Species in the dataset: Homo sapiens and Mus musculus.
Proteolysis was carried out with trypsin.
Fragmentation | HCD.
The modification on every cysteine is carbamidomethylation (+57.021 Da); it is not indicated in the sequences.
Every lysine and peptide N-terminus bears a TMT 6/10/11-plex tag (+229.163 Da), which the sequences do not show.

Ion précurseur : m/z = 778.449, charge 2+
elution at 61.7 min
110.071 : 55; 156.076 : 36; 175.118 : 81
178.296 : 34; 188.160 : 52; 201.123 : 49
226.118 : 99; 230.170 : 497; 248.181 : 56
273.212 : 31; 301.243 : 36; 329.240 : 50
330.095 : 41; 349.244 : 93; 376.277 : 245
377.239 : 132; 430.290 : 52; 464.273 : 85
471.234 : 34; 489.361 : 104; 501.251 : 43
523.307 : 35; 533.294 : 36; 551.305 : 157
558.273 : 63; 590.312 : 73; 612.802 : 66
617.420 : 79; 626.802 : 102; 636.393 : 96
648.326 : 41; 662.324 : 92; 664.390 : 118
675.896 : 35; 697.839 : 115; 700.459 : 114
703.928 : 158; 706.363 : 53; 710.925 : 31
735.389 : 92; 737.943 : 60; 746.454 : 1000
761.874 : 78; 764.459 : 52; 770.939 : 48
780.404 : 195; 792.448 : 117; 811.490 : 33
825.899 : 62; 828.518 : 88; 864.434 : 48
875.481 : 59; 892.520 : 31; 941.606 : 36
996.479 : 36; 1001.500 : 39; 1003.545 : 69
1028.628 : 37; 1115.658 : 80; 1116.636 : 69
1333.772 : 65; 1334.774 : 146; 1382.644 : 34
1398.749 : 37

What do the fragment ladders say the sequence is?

The precursor, m/z 778.449 with charge state 2+, has neutral mass 1554.883 Da.

y series, C-terminal residue first, counted from water plus a proton (19.018):
y1 376.277: +357.259 = K(+229.16)
y2 489.361: +113.084 = L/I
y3 617.420: +128.059 = Q
y4 764.459: +147.039 = M(+15.99)
y5 892.520: +128.061 = Q
Difference between MH+ and the last y ion: 663.37 = residues not identified by this step

b ions read from the N-terminal end; the starting point is a proton (1.007):
b1 377.239: +376.232 = F with the terminal +229.16
b2 464.273: +87.034 = S
b3 551.305: +87.032 = S
b4 664.390: +113.085 = L/I
b5 792.448: +128.058 = Q

The peptide in the match is FSSIQM[+15.9949]QLK, at 1554.885 Da by calculation. The steps do not tell L from I, so the letters chosen there are not shown by the ladders.

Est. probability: 99%
Ions assigned: precursor-CH4SO++ (746.454), tag ion (230.170), y1 (376.277), b3 (551.305), b1 (377.239), b4 (664.390), b5 (792.448), y4-CH4SO (700.459), y2 (489.361), a4 (636.393), a1 (349.244), y5-CH4SO (828.518), b2 (464.273), y3 (617.420), b7-CH4SO (1003.545), b8-CH4SO (1116.636), y5-NH3 (875.481), y4 (764.459), y7-CH4SO (1028.628), y6-CH4SO (941.606), b3-H2O (533.294), a3 (523.307), y5 (892.520)